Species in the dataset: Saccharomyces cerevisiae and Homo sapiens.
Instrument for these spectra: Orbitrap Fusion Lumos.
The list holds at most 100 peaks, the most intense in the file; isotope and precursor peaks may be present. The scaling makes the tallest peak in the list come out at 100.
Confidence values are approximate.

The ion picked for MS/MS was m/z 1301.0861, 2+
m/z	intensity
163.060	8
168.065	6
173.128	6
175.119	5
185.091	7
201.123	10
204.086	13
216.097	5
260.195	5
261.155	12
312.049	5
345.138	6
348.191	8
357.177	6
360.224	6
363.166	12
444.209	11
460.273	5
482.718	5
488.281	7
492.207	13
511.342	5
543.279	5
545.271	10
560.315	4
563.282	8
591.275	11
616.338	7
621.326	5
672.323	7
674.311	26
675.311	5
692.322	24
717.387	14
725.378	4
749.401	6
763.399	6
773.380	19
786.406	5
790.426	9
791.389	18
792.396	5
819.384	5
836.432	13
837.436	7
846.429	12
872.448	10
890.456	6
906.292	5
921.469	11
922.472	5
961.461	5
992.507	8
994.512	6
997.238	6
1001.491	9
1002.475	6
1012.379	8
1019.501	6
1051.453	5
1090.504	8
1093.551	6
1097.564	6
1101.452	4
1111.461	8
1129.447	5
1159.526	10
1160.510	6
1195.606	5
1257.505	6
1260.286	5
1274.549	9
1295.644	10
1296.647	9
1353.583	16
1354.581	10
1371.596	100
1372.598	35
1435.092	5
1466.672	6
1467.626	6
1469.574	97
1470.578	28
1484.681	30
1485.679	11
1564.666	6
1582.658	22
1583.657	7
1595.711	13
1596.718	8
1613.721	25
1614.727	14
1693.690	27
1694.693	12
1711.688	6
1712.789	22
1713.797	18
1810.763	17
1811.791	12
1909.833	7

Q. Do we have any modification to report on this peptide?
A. Yes, record phosphorylation on S13.

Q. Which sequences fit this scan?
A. SIFSQEVVELPDS[Phospho]EDETQQVNK [very high, 99%]

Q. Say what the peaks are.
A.
a_2: 173.128
b_2: 201.123
internal SQ: 216.097
y_2: 261.155
internal SQE: 345.138
b_3: 348.191
internal QEV: 357.177
y_3: 360.224
internal FSQ: 363.166
internal SQEV: 444.209
y_4: 488.281
internal FSQE: 492.207
b_5-H2O: 545.271
b_5: 563.282
y_5: 616.338
b_6-H2O: 674.311
b_6-H2O isotope: 675.311
b_6: 692.322
y_6: 717.387
a_7: 763.399
b_7-H2O: 773.380
b_7: 791.389
b_7 isotope: 792.396
y_7: 846.429
b_8-H2O: 872.448
b_8: 890.456
y_8: 961.461
b_9-H2O: 1001.491
b_9-NH3: 1002.475
b_9: 1019.501
y_9: 1090.504
y_10-H3PO4: 1159.526
y_10: 1257.505
y_11-H3PO4: 1274.549
y_12-H3PO4: 1371.596
y_12-H3PO4 isotope: 1372.598
y_12: 1469.574
y_12 isotope: 1470.578
y_13-H3PO4: 1484.681
y_13-H3PO4 isotope: 1485.679
y_13: 1582.658
y_13 isotope: 1583.657
y_14-H3PO4: 1613.721
y_14-H3PO4 isotope: 1614.727
y_14-H2O: 1693.690
y_14-H2O isotope: 1694.693
y_14: 1711.688
y_15-H3PO4: 1712.789
y_15-H3PO4 isotope: 1713.797
y_15: 1810.763
y_15 isotope: 1811.791
y_16: 1909.833

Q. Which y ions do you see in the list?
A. y2, y3, y4, y5, y6, y7, y8, y9, y10, y12, y13, y14, y15 and y16.

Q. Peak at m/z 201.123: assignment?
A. Identity of m/z 201.123: b_2 - the first 2 residues (SI), charge 1+.

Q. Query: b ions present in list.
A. b2, b3, b5, b6, b7, b8 and b9.

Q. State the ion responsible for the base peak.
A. You are looking at y_12-H3PO4 at m/z 1371.596, which corresponds to the last 12 residues (PDSEDETQQVNK), charge 1+ after loss of phosphoric acid.